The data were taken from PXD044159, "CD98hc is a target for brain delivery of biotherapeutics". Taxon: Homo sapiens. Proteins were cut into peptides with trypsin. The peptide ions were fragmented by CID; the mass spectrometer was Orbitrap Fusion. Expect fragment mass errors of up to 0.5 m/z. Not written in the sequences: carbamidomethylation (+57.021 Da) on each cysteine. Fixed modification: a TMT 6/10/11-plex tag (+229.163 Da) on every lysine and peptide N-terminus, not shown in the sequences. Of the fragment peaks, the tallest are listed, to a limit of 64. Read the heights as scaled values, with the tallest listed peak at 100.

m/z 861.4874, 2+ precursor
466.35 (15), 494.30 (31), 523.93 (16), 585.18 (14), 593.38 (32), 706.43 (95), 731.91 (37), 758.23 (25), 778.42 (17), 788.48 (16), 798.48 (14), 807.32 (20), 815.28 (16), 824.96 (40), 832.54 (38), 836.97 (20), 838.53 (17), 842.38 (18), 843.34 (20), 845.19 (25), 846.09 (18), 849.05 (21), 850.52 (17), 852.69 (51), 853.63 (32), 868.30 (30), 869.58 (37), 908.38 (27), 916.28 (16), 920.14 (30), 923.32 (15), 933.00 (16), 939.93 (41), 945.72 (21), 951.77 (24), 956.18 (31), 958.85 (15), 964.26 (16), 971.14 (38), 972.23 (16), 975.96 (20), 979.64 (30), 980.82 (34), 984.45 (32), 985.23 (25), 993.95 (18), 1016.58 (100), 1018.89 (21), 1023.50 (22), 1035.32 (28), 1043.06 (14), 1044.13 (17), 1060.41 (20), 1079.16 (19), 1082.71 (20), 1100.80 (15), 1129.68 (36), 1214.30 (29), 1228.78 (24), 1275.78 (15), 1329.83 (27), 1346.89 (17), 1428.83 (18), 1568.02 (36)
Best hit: YTVLFYQMAK
Match probability: 99%
Next best: nothing close
Modifications: only the fixed ones
Elemental formula: C77[13C]8H130N14[15N]2O19S
Monoisotopic mass: 1720.9628 Da
Intensity explained: 28%
Bonds covered: 6 of 9
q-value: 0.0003
Organism: Homo sapiens
Measured neutral mass: 1720.960 Da
Residues whose order the peaks leave open: Y6-M8, A9-K10
Matched peaks: 1016.58 y6; 706.43 y4 or b4; 852.69 prec-H2O++; 869.58 y5; 1129.68 y7; 593.38 b3; 494.30 b2; 1329.83 y9; 1228.78 y8; 1275.78 b8; 466.35 a2